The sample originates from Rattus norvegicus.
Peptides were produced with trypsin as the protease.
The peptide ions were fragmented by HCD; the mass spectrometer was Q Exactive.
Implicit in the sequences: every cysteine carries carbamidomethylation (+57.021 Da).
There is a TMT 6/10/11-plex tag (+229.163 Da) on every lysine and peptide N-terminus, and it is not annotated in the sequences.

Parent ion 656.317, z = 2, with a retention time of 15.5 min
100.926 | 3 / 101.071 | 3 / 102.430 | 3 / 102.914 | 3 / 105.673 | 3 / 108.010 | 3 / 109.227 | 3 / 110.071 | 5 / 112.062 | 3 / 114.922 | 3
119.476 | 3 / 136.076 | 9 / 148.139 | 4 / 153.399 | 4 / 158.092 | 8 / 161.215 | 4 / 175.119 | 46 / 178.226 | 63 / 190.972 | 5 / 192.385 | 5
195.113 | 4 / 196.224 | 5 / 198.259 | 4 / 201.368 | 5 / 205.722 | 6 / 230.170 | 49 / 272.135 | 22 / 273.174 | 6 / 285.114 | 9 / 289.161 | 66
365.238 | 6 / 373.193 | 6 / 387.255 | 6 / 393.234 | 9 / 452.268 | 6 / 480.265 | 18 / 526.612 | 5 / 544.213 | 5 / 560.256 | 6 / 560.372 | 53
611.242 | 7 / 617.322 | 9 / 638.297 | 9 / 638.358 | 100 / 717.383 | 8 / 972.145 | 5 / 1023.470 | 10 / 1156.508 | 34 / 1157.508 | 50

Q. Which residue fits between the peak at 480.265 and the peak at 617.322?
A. The gap comes to 137.057. The residue that fits is histidine (H), residue mass 137.059.

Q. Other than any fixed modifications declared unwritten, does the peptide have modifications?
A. Modifications to report: none.

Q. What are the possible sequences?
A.
* YSHQYDNR (confidence 98%)

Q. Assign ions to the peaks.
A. 175.119: y1, 289.161: y2, 393.234: b1, 480.265: b2, 617.322: b3, 373.193: b4(2+), 1023.470: b6, 158.092: y1-NH3, 272.135: y2-NH3, 560.256: b7-H2O(2+), 365.238: a1, 452.268: a2, 544.213: internal HQYD, 101.071: immonium Q, 110.071: immonium H, 136.076: immonium Y, 230.170: cleaved tag

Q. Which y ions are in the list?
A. y1 and y2.